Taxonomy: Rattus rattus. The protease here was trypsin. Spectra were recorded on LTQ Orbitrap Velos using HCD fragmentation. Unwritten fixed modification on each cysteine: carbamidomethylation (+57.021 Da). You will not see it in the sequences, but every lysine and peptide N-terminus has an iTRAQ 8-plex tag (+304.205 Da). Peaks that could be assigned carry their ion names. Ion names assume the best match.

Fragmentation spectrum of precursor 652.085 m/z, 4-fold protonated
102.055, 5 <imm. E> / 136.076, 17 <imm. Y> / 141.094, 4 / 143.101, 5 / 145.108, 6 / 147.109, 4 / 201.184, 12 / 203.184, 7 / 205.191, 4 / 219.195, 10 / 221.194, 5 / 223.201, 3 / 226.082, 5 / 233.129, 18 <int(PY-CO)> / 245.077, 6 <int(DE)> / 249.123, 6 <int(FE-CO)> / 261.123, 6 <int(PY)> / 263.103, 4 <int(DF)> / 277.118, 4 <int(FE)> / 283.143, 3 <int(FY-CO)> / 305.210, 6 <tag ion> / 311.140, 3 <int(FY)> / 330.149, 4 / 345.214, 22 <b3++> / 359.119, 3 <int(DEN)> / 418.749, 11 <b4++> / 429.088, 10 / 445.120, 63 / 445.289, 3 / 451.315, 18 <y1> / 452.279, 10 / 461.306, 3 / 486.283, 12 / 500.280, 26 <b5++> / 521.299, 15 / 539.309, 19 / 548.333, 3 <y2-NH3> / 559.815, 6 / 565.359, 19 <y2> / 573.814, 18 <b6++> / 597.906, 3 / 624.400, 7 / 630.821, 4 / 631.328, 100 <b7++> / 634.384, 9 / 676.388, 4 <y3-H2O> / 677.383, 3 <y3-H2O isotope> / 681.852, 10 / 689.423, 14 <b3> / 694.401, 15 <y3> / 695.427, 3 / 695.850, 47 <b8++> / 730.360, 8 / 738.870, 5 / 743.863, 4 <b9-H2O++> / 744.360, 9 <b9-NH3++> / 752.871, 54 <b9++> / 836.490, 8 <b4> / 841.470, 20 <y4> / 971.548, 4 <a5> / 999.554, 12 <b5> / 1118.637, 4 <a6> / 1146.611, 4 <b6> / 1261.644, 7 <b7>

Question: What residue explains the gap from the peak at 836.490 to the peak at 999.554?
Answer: Peak-to-peak difference 163.064; matches tyrosine (Y), residue mass 163.063.

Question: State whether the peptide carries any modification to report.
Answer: Modifications to report: none.

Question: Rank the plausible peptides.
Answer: RIDFYFDENPYFENK (confident, 99%)

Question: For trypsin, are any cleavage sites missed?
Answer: The number of missed sites is 1: after R1.

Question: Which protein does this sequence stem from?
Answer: Protein SET (Set, Q63945, Rattus norvegicus), residues 135 to 149; the same sequence is also encoded elsewhere (other genes: 5).

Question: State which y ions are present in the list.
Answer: y1, y2, y3 and y4.

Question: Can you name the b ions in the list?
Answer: b3, b4, b5, b6, b7, b8 and b9.